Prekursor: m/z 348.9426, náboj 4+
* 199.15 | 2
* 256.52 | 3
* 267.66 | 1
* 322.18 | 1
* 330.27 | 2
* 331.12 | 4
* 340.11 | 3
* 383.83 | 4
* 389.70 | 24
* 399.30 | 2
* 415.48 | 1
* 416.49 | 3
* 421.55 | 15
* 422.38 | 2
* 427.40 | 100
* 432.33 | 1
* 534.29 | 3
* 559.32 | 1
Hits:
1) LLRFDKDTQEK (0.90)
PTMs: none | Elemental formula: C61H101N17O20 | Calculated mass: 1391.7409 Da | Cleavages seen: 2 of 10 | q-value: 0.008 | Precursor neutral mass: 1391.741 Da | Order taken from the database: R3-K11
Fragment assignments: 199.15 = a2 | 389.70 = y9^3 | 421.55 = y10-H2O^3 or y10-NH3^3 | 427.40 = y10^3

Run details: Experimental condition: run type: fraction series; organism: Methanosaeta and Candidatus Velamenicoccus archaeovorus (enrichment culture); material: cells; medium: methanogenic medium with limonene as carbon source; extract: 10 000 S pellet (10kS cells); fraction: gel slice 01. Digestion: trypsin. Setup: LTQ Orbitrap Velos, CID. Fragment masses are of low resolution, good to about 0.5 m/z.